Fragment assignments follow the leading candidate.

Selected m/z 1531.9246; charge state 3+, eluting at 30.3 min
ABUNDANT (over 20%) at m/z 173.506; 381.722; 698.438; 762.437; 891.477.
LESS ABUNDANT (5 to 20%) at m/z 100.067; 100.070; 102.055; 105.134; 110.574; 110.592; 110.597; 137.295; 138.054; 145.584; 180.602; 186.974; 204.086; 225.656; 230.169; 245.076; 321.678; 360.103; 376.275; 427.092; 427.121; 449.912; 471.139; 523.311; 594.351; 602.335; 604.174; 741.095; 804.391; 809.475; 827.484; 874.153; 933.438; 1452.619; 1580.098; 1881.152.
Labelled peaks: {"376.275": "y1 +K(+229.16)", "523.311": "y2 +M(+15.99)", "594.351": "y3 +A", "762.437": "y5 +PA", "381.722": "y5++", "891.477": "y6 +E", "602.335": "b3 +K(+229.16)ED", "804.391": "b5 +SD", "933.438": "b6 +E", "698.438": "y5-CH4SO", "827.484": "y6-CH4SO", "360.103": "int. EDD", "102.055": "E immonium", "230.169": "intact tag"}
Leading candidate: K(+229.16)EDSDEEEDDDSEEDEEDDEDEDEDEDEIEPAAM(+15.99)K(+229.16), 0.35 or (+229.16)-KEDSDEEEDDDSEEDEEDDEDEDEDEDEIEPAAM(+15.99)K(+229.16), 0.25
The site of the modification is ambiguous.

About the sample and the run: The biological source of the sample is Homo sapiens. Conditions of this sample: material: pituitary tumour tissue; clinical group: non-functioning pituitary tumour; extract: TiO2 phosphopeptide enrichment; tmt channels: non-invasive/non-recurrent (126), invasive (127, 129), recurrent (130); fraction: bRPLC fraction 10. Protein cleavage by trypsin. Instrument used: LTQ Orbitrap. Fragmentation used: HCD.